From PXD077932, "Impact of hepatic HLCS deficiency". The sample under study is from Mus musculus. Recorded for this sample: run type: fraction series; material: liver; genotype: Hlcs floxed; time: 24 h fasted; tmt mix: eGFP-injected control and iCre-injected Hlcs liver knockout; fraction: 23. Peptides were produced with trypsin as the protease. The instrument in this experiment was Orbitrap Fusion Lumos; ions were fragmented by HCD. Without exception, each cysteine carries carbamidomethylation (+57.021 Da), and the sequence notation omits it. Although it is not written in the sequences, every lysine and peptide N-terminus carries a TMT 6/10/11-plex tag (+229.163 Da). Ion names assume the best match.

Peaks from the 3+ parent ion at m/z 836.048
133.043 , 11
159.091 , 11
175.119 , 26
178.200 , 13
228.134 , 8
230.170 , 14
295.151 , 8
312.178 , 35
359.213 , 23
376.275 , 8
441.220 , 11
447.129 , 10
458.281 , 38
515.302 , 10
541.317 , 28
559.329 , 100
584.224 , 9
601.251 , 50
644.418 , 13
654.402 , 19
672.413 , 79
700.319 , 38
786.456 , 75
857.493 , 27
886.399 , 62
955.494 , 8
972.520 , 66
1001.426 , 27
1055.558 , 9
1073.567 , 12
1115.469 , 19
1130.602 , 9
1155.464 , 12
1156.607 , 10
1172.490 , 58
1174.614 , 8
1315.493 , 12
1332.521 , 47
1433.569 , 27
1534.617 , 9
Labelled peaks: 133.04 is imm(C(cam)), 159.09 is imm(W), 175.12 is y1+, 228.13 is internal IN, 230.17 is cleaved tag, 295.15 is y2-NH3+, 312.18 is y2+, 359.21 is b1+, 441.22 is y3+, 447.13 is internal CGND, 458.28 is b2+, 541.32 is b3-H2O+, 559.33 is b3+, 584.22 is y4-NH3+, 601.25 is y4+, 644.42 is a4+, 654.40 is b4-H2O+, 672.41 is b4+, 700.32 is y5+, 786.46 is b5+, 857.49 is b6+, 886.40 is y6+, 955.49 is b7-NH3+, 972.52 is b7+, 1001.43 is y7+, 1055.56 is b8-H2O+, 1073.57 is b8+, 1115.47 is y8+, 1155.46 is y9-NH3+, 1156.61 is b9-H2O+, 1172.49 is y9+, 1174.61 is b9+, 1315.49 is y10-NH3+, 1332.52 is y10+, 1433.57 is y11+, 1534.62 is y12+
Candidate: EVTINADTTCGNDWVCEHR, 99%
Molecular formula: C100[13C]4H161N30[15N]O37S2
Calculated mass: 2505.1216 Da
Explained intensity: 96%
Backbone bonds with an ion: 18 of 18
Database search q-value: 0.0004
Stretches of unproven order: none